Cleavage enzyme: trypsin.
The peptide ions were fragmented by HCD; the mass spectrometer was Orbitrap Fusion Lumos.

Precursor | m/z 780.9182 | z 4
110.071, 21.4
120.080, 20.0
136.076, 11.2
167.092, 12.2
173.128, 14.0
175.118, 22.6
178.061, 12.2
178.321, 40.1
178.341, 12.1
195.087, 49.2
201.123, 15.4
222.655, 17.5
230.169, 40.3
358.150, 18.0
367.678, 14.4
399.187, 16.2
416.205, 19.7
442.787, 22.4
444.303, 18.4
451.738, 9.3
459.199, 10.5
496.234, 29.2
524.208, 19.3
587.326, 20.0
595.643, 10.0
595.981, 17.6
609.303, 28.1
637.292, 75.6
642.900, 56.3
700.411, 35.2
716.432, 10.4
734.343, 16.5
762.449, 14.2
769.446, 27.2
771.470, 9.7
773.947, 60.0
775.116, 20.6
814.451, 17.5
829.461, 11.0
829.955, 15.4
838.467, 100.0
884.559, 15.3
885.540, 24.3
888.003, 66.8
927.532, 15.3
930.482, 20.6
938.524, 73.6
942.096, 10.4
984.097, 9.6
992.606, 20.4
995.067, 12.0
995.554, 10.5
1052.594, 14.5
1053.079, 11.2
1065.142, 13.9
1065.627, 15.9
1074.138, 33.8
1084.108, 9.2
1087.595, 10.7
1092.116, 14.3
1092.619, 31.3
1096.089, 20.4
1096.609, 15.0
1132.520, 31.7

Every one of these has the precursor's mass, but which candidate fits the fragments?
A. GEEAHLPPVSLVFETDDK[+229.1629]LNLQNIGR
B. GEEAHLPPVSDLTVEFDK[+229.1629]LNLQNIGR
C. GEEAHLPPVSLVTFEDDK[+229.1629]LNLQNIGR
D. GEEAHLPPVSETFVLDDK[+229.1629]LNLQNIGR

Choice B (GEEAHLPPVSDLTVEFDK[+229.1629]LNLQNIGR). For the b and y ions, the match counts are 14 for A, 20 for B, 14 for C and 14 for D.

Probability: 99%
Fragment matches: 110.071 -> H immonium | 120.080 -> F immonium | 173.128 -> int. TV-CO | 175.118 -> y(1) | 201.123 -> int. TV | 230.169 -> tag ion | 367.678 -> b(7)^2 | 399.187 -> int. PVSD | 416.205 -> b(8)^2 | 524.208 -> b(5) | 587.326 -> y(5) | 637.292 -> b(6) | 642.900 -> y(9)^2 | 700.411 -> y(6) | 734.343 -> b(7) | 773.947 -> y(11)^2 | 814.451 -> y(7) | 829.461 -> y(12)-H2O^2 | 829.955 -> y(12)-NH3^2 | 838.467 -> y(12)^2 | 888.003 -> y(13)^2 | 927.532 -> y(8) | 930.482 -> b(9) | 938.524 -> y(14)^2 | 995.067 -> y(15)^2 | 1052.594 -> y(16)^2 | 1087.595 -> y(17)-NH3^2 | 1096.089 -> y(17)^2 | 1132.520 -> b(11)